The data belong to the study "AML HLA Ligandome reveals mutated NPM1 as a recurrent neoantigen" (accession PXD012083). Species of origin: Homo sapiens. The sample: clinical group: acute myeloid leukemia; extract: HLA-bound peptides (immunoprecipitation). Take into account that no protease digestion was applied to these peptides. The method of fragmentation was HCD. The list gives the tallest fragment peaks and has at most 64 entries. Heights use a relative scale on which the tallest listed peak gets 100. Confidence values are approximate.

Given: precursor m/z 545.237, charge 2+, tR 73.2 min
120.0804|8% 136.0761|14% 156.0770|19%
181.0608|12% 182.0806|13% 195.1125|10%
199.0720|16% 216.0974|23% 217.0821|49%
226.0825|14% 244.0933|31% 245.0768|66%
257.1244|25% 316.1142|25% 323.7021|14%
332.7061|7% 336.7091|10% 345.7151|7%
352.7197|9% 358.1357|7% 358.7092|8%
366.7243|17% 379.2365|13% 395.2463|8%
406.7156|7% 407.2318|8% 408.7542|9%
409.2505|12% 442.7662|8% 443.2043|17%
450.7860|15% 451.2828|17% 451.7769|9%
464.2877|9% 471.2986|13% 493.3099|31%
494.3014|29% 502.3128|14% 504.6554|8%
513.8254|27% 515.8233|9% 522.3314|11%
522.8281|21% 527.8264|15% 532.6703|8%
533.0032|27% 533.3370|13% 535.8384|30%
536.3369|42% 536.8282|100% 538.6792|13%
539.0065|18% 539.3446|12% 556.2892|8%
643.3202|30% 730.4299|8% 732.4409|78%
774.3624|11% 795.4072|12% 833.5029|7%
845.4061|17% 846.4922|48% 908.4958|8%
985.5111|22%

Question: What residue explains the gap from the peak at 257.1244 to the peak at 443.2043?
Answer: Observed 186.0799, residue mass 186.0793, matched to tryptophan (W).

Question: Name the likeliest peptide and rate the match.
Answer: DEAMSLWTH, 99%

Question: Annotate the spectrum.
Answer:
156.0770  y1
257.1244  y2
443.2043  y3
556.2892  y4
643.3202  y5
774.3624  y6
845.4061  y7
245.0768  b2
316.1142  b3
217.0821  a2
Apparently also in the isolation window: NENPLRALY, 2+, precursor 545.29. Ions: y1 182.0806, b2 244.0933, b3 358.1357, y6 732.4409, b7 795.4072, b8 908.4958